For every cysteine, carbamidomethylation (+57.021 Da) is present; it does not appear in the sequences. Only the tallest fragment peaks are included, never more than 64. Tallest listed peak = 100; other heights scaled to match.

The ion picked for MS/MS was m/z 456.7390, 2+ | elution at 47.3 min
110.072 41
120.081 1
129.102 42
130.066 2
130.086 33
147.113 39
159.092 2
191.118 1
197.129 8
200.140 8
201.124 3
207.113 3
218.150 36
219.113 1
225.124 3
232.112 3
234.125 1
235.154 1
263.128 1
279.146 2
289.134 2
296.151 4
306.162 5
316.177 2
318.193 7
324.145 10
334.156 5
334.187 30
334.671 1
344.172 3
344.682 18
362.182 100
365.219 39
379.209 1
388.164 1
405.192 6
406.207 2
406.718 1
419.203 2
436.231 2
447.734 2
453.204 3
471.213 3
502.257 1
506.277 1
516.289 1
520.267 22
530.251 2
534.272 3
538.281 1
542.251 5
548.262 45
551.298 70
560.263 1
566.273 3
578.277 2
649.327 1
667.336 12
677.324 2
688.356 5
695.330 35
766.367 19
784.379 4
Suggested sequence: [-17.0265]-QLHWFAK 0.99
Error: -2.1 ppm | Explained intensity: 93% | Cleavages seen: 5 of 6 | Order not fixed by the main ion series: Q1-L2
Fragment annotation: 110.072 imm. H | 120.081 imm. F | 129.102 y1-H2O | 130.086 y1-NH3 | 147.113 y1 | 159.092 imm. W | 191.118 FA-CO internal | 197.129 a2 | 200.140 y2-H2O | 201.124 y2-NH3 | 207.113 b2-H2O | 218.150 y2 | 219.113 FA internal | 225.124 b2 | 296.151 HW-CO internal | 306.162 WF-CO internal | 324.145 HW internal | 334.156 WF internal | 334.187 a3 | 344.172 b3-H2O | 344.682 y5++ | 362.182 b3 | 365.219 y3 | 405.192 WFA internal | 447.734 p-H2O++ | 471.213 HWF internal | 520.267 a4 | 530.251 b4-H2O | 534.272 y4-NH3 | 542.251 HWFA internal | 548.262 b4 | 551.298 y4 | 667.336 a5 | 677.324 b5-H2O | 688.356 y5 | 695.330 b5 | 766.367 b6

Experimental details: This sample is of Homo sapiens origin. The protease used was trypsin. Acquired with HCD fragmentation.